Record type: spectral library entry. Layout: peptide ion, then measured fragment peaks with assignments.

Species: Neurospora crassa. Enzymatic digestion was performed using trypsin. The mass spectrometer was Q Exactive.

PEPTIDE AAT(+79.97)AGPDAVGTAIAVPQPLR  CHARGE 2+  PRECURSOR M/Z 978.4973
110.072 107
120.081 127
129.102 163
141.103 115
155.082 132 int GP
169.098 123
173.092 154 int TA
175.119 268 y1
201.088 125
212.103 109 int GTA-H2O
213.087 136 int PD
226.119 407 b3-H3PO4
230.114 183 int GTA
266.113 105
269.161 216
270.109 96 int GPD
284.124 189 int PDA
297.156 191 b4-H3PO4
325.188 130 int VPQ
341.145 100 int AGPD
354.178 248 b5-H3PO4
368.231 147 y3-NH3
385.256 162 y3
424.183 107
495.221 146
566.252 93 b7-H3PO4
593.346 104 y5-NH3
610.369 999 y5
637.294 230 b8-H3PO4
682.400 107
709.439 167 y6
736.362 191 b9-H3PO4
780.477 312 y7
893.561 213 y8
964.596 187 y9
1065.639 106 y10
1122.658 831 y11
1221.736 194 y12
1292.775 96 y13
1561.872 100 y16
How sure: confident

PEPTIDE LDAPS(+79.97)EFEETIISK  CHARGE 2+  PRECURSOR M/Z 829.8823
101.071 91
102.056 114 immonium E
110.072 187
120.081 999 immonium F
129.103 574 y1-H2O
130.087 145 y1-NH3
136.076 533
141.103 120 int AP-CO
147.113 278 y1
167.081 199
169.098 171 int AP
169.133 88
175.119 295
183.113 117
184.073 192
185.092 84
199.072 91
201.124 236 a2
216.134 123 y2-H2O
226.118 113
229.118 603 b2
234.145 559 y2
272.171 86
296.124 121
346.140 100
347.232 263 y3
349.151 90
420.224 107
460.314 89 y4
503.174 97
535.285 236
561.367 98 y5
650.310 156
690.408 105 y6
715.254 160
751.358 237
819.453 140 y7
914.420 115
966.518 102 y8
1192.574 305
How sure: confident